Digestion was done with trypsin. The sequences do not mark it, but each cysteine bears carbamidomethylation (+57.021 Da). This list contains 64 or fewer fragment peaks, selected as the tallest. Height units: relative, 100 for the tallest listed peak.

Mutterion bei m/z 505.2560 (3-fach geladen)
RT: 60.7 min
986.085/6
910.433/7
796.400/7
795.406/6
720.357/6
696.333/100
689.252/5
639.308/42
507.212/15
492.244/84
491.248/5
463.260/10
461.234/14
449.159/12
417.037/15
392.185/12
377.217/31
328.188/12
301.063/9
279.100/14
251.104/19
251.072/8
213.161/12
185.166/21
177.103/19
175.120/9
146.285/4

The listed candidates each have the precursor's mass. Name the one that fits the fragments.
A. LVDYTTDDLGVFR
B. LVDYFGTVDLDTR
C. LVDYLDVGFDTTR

C. Count of matched b and y ions: 4 for A, 5 for B and 10 for C.

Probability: 99%
Peak labels:
175.12 y1
185.17 a2
213.16 b2
251.10 int(DY-CO)
279.10 int(DY)
328.19 b3
377.22 y3
392.19 int(DYL)
463.26 a4
491.25 b4
492.24 y4
507.21 int(DYLD)
639.31 y5
696.33 y6
795.41 y7
910.43 y8